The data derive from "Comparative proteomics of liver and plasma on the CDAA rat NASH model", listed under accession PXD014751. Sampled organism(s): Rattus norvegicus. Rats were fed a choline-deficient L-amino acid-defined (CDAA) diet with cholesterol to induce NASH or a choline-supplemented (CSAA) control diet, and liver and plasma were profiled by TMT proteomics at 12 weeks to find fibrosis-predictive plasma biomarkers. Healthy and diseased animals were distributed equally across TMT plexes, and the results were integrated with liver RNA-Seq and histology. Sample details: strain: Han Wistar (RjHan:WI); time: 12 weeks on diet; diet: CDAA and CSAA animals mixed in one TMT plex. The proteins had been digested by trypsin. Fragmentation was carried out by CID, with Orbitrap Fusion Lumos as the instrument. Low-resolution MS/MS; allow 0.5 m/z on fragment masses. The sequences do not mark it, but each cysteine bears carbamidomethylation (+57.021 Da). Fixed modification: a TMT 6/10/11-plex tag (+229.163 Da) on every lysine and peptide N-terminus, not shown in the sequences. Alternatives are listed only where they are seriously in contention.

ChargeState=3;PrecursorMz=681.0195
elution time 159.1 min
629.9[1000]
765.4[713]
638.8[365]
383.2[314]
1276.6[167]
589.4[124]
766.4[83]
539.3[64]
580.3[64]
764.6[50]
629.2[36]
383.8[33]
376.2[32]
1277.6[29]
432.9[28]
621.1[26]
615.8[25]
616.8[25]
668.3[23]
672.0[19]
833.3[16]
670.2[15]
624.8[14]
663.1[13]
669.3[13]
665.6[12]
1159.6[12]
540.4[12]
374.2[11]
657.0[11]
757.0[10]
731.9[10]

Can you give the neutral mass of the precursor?
Result 2040.037 Da; calc: (m/z − 1.00728) × 3.

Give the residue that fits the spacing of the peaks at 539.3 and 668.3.
The observed gap, 129.0, agrees with the residue mass of glutamate (E), 129.0.

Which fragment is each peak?
629.9 b9-H2O(2+), 765.4 y4, 638.8 b9(2+), 383.2 y4(2+), 1276.6 b9, 589.4 b8(2+), 766.4 y4+i, 539.3 y2, 580.3 b8-H2O(2+), 376.2 y1, 1277.6 b9+i, 432.9 y5(2+), 668.3 y3, 669.3 y3+i, 540.4 y2+i

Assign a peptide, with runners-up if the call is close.
VCMDLNNTVPEYK [confident]

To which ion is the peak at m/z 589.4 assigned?
The signal at m/z 589.4 corresponds to b8(2+), namely the first 8 residues (VCMDLNNT), charge 2+.

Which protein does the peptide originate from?
Guanine deaminase (Gda, Q9WTT6), residues 169 to 181.

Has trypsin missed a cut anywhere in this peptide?
No, none.